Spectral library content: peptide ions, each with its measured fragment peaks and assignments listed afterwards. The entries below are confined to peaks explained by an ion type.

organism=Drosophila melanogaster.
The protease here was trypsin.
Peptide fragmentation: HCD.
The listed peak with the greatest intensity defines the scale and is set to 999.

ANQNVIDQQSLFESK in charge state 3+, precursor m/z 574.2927
```text
101.072 ; intensité 386 "Imm-Q"
120.081 ; intensité 721 "Imm-F"
129.103 ; intensité 999 "y1-H2O"
130.087 ; intensité 213 "y1-NH3"
147.113 ; intensité 354 "y1"
234.145 ; intensité 513 "y2"
345.179 ; intensité 220 "y3-H2O"
357.178 ; intensité 328 "internal IDQ"
527.259 ; intensité 527 "b5"
623.343 ; intensité 217 "y5"
710.374 ; intensité 742 "y6"
821.406 ; intensité 200 "y7-NH3"
838.432 ; intensité 173 "y7"
1081.509 ; intensité 210 "y9"
```
Probability correct: 99%

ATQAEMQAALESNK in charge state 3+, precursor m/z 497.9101
```text
101.072 ; intensité 735 "Imm-Q"
102.056 ; intensité 207 "Imm-E"
104.054 ; intensité 650 "Imm-M"
129.103 ; intensité 999 "y1-H2O"
130.087 ; intensité 259 "y1-NH3"
145.098 ; intensité 330 "a2"
147.113 ; intensité 481 "y1"
155.082 ; intensité 337 "b2-H2O"
173.093 ; intensité 345 "b2"
215.140 ; intensité 257 "internal LE-CO"
243.135 ; intensité 235 "internal LE"
260.107 ; intensité 202 "internal MQ"
261.157 ; intensité 351 "y2"
301.151 ; intensité 224 "b3"
348.189 ; intensité 669 "y3"
372.189 ; intensité 223 "b4"
459.224 ; intensité 334 "y4-H2O"
477.233 ; intensité 661 "y4"
483.221 ; intensité 214 "b5-H2O"
501.233 ; intensité 503 "b5"
590.317 ; intensité 925 "y5"
632.273 ; intensité 300 "b6"
661.355 ; intensité 954 "y6"
732.393 ; intensité 727 "y7"
843.425 ; intensité 241 "y8-NH3"
```
Probability correct: 99%

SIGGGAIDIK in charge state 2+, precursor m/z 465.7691
```text
129.103 ; intensité 328 "y1-H2O"
130.087 ; intensité 103 "y1-NH3"
147.114 ; intensité 315 "y1"
173.129 ; intensité 999 "a2"
201.124 ; intensité 151 "b2"
243.110 ; intensité 61 "internal GGGA"
260.198 ; intensité 111 "y2"
375.225 ; intensité 66 "y3"
488.310 ; intensité 35 "y4"
673.387 ; intensité 38 "y7"
730.411 ; intensité 492 "y8"
```
Probability correct: 99%

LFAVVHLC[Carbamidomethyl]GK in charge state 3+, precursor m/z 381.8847
```text
110.072 ; intensité 131 "Imm-H"
120.082 ; intensité 999 "Imm-F"
129.103 ; intensité 86 "y1-H2O"
130.087 ; intensité 48 "y1-NH3"
143.119 ; intensité 272 "internal AV-CO"
147.113 ; intensité 37 "y1"
171.114 ; intensité 191 "internal AV"
191.119 ; intensité 197 "internal FA-CO"
204.135 ; intensité 93 "y2"
219.114 ; intensité 298 "internal FA"
233.166 ; intensité 347 "a2"
237.136 ; intensité 95 "internal VH"
251.152 ; intensité 51 "internal HL"
261.161 ; intensité 65 "b2"
307.659 ; intensité 119 "y5++"
318.183 ; intensité 81 "internal FAV"
336.204 ; intensité 50 "internal VVH"
350.220 ; intensité 62 "internal VHL"
357.194 ; intensité 70 "y6++"
364.166 ; intensité 287 "y3"
406.728 ; intensité 64 "y7++"
442.245 ; intensité 61 "y8++"
477.251 ; intensité 300 "y4"
510.253 ; intensité 37 "internal VHLC[Carbamidomethyl]"
614.311 ; intensité 442 "y5"
713.380 ; intensité 400 "y6"
812.448 ; intensité 149 "y7"
883.489 ; intensité 62 "y8"
```
Probability correct: 99%